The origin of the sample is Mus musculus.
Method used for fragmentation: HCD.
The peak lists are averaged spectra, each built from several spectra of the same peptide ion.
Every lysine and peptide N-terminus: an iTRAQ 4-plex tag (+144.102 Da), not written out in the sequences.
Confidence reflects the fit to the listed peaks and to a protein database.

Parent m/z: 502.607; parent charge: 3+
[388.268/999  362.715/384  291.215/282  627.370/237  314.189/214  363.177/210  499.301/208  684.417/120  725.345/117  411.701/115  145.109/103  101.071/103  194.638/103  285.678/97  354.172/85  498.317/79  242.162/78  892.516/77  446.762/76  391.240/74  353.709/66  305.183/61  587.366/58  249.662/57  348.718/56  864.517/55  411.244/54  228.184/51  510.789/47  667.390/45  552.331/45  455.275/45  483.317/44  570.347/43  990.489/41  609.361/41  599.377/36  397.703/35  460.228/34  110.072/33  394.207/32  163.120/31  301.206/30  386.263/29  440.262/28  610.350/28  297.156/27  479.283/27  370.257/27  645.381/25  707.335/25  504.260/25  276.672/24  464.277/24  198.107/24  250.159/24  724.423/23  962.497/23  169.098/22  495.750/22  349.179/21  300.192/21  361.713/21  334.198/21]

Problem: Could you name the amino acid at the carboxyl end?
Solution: It is lysine (K).

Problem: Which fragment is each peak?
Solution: {"101.071": "Imm-Q", "145.109": "whole tag", "169.098": "PA internal", "194.638": "y2++", "242.162": "b3-H3PO4++", "250.159": "y3-NH3++", "285.678": "b4-H3PO4++", "291.215": "y1", "297.156": "PAQ internal", "301.206": "b1", "314.189": "b5-H3PO4++", "334.198": "y5-NH3++", "354.172": "b5-H2O++", "362.715": "b6-H3PO4++", "363.177": "b5++", "370.257": "y2-H2O", "388.268": "y2", "391.240": "y6++", "394.207": "PPAQ internal", "411.244": "b7-H3PO4++", "411.701": "b6++", "446.762": "b8-H3PO4++", "460.228": "b7++", "483.317": "b3-H3PO4", "495.750": "b8++", "498.317": "y3-H2O", "499.301": "y3-NH3", "510.789": "b9-H3PO4++", "570.347": "b4-H3PO4", "587.366": "y4", "627.370": "b5-H3PO4", "667.390": "y5-NH3", "684.417": "y5", "707.335": "b5-H2O", "724.423": "b6-H3PO4", "725.345": "b5", "892.516": "b8-H3PO4", "962.497": "a8", "990.489": "b8"}

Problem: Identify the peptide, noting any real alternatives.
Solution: RLS(ph)SGPPAQPK - fairly confident

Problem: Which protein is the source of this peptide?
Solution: PHD finger protein 11 (Phf11, A6H5X4), residues 167 to 177.

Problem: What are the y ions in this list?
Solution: y1, y2, y4, y5 and y6.

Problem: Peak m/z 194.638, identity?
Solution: Assignment for m/z 194.638: y2++, i.e. the last 2 residues (PK), charge 2+.

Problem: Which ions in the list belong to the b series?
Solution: b1, b5, b6, b7 and b8.